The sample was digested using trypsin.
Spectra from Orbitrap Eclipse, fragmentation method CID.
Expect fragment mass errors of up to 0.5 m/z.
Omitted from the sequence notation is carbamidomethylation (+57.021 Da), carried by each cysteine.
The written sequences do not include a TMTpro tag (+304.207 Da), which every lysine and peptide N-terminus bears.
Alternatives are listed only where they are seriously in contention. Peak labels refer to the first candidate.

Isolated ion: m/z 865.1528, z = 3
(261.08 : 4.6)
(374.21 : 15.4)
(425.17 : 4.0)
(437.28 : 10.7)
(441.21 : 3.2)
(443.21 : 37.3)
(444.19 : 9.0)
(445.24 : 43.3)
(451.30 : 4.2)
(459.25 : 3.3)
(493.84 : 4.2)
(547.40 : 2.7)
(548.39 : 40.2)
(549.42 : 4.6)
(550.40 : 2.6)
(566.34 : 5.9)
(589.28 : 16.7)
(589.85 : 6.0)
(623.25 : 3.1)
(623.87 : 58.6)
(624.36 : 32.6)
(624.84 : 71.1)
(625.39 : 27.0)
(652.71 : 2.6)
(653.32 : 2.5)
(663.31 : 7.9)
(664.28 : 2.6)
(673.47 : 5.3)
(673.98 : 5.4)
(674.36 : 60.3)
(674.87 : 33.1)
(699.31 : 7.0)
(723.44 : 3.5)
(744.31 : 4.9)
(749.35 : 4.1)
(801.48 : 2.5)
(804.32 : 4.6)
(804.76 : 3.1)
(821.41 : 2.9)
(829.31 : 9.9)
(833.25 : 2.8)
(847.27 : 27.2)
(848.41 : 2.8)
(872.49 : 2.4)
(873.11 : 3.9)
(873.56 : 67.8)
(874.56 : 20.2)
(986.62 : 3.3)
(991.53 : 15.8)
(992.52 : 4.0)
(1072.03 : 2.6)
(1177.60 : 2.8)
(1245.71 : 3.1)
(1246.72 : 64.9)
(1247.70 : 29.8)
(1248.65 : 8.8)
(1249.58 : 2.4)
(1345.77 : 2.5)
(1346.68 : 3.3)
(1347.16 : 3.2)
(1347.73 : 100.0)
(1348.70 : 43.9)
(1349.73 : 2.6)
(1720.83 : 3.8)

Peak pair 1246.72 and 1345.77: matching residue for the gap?
It works out to 99.05, which fits valine (V) (residue mass 99.07).

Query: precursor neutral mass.
With 1.00728 as the proton mass, (m/z − 1.00728) × 3 = 2592.437 Da.

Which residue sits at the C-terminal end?
Lysine (K)

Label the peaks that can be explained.
451.30 y1
548.39 y2
663.31 y3
873.56 y5
437.28 y5²⁺
986.62 y6
493.84 y6²⁺
1246.72 y8
623.87 y8²⁺
1345.77 y9
673.47 y9²⁺
749.35 b4
991.53 b6
1177.60 b7
589.28 b7²⁺
624.84 b8²⁺
1347.73 b9
674.36 b9²⁺
1720.83 b12
1072.03 b16²⁺
549.42 y2 13C
664.28 y3 13C
874.56 y5 13C
992.52 b6 13C
1247.70 y8 13C
1348.70 b9 13C

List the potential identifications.
TIDDIEWAVPYLPIDPK
Chance of being right: 99%

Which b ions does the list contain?
b4, b6, b7, b8, b9, b12 and b16.